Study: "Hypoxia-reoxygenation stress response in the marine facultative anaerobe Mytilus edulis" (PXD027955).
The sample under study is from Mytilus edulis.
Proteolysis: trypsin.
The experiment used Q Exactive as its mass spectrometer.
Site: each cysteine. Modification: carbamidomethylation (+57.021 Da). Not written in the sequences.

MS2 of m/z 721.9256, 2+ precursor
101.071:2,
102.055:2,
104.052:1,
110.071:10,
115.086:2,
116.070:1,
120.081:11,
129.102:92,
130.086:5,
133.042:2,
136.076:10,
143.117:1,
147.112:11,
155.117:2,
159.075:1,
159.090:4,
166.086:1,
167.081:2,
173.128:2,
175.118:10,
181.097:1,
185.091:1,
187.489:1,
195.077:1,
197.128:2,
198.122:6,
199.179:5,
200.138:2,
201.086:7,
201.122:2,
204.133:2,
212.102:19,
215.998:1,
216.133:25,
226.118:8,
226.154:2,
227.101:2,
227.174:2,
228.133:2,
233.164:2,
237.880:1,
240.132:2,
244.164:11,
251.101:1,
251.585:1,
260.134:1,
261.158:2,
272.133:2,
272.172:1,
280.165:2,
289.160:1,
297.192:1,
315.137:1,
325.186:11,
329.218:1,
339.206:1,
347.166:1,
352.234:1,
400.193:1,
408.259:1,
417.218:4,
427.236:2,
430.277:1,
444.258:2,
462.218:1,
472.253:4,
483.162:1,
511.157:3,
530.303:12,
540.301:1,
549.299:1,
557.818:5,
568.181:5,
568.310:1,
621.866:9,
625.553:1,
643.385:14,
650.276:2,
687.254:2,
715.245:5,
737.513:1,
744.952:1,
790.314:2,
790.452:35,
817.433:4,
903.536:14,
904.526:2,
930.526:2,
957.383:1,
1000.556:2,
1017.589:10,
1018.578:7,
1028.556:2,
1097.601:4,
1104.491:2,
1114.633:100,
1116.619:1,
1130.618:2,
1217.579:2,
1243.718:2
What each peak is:
- imm(Q), 101.071
- imm(F), 120.081
- a2, 173.128
- y1, 175.118
- SK-H2O internal, 198.122
- IL-CO internal, 199.179
- NI-CO internal, 200.138
- b2, 201.122
- PN internal, 212.102
- SK internal, 216.133
- KP internal, 226.154
- IL internal, 227.174
- NI internal, 228.133
- IF-CO internal, 233.164
- IF internal, 261.158
- y2-NH3, 272.133
- y2, 289.160
- PNI internal, 325.186
- b3, 329.218
- y3-NH3, 400.193
- b4-H2O, 408.259
- y3, 417.218
- PNIF internal, 472.253
- y4, 530.303
- y9^2, 557.818
- y10^2, 621.866
- y5, 643.385
- y6, 790.452
- y7, 903.536
- y8-NH3, 1000.556
- y9-NH3, 1097.601
- y9, 1114.633
Possible identities:
1. LSKPNIFILQNR | 0.99
Formula: C66H111N19O17
Precursor error: -2.7 ppm
Matched intensity: 54%
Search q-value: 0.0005
Source protein: MFN2 (MEDL_27245, A0A8S3RX23)